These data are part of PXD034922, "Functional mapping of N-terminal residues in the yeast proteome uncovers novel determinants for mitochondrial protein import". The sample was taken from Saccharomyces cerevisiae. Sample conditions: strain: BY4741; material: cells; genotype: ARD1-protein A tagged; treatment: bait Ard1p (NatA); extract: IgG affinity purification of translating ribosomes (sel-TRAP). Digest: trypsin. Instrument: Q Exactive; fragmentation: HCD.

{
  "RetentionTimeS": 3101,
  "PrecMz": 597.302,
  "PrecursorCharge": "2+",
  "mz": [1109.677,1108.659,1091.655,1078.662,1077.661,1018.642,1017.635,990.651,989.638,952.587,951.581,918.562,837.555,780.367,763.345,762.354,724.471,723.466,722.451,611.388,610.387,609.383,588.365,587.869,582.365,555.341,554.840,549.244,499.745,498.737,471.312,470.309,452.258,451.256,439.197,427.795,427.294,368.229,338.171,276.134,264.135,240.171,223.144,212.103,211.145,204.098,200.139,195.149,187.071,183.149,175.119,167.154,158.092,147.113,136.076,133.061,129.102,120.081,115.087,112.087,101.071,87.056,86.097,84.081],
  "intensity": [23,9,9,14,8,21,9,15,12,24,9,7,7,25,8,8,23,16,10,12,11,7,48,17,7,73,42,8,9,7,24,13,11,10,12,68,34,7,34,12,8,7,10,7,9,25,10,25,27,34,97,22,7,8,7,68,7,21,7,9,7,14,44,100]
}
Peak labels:
133.061  y1
86.097  immonium L/I
187.071  y2-NH3
204.098  y2
780.367  b7
120.081  immonium F
87.056  immonium N
439.197  b3
762.354  b7-H2O
549.244  b4-H2O
264.135  a2
763.345  b7-NH3
101.071  a1
212.103  internal GGP
136.076  immonium Y
Best hit: QYFQVGGPIAN (75%)
Precursor neutral mass: 1192.589 Da